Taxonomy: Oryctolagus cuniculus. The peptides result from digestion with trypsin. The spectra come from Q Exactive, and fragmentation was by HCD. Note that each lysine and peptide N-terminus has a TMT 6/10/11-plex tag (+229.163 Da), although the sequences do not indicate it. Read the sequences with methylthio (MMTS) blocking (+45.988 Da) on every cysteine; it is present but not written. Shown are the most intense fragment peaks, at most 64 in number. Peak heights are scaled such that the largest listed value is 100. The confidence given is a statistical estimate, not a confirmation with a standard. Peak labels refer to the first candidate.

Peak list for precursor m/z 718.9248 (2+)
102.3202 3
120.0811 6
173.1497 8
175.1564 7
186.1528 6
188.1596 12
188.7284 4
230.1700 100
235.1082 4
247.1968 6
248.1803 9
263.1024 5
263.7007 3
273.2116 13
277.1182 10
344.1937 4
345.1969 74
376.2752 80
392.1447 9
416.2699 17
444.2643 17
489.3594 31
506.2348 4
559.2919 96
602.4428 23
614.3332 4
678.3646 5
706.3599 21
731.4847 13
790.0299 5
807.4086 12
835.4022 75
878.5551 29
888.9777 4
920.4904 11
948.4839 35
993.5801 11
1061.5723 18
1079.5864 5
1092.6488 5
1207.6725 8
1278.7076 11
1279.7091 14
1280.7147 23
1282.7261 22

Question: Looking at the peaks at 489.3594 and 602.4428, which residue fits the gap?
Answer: A gap of 113.0834 fits leucine or isoleucine (L/I), residue mass 113.0841.

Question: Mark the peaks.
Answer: Imm-F (120.08) | whole tag (230.17) | int(DF-CO) (235.11) | int(DF) (263.10) | int(FE) (277.12) | b1 (345.20) | y1 (376.28) | int(DFE) (392.14) | a2 (416.27) | b2 (444.26) | y2 (489.36) | b3 (559.29) | y3 (602.44) | a4 (678.36) | b4 (706.36) | y4 (731.48) | a5 (807.41) | b5 (835.40) | y5 (878.56) | a6 (920.49) | b6 (948.48) | y6 (993.58) | b7 (1061.57) | y7 (1092.65)

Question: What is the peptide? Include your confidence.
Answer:
#1 DVDFELIK (confidence 0.99)

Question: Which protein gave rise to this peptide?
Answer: T-complex protein 1 subunit epsilon (CCT5, G1TMS5), residues 203 to 210.

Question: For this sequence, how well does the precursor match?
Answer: The calculated value is m/z 718.9237, and the resulting error is +1.5 ppm.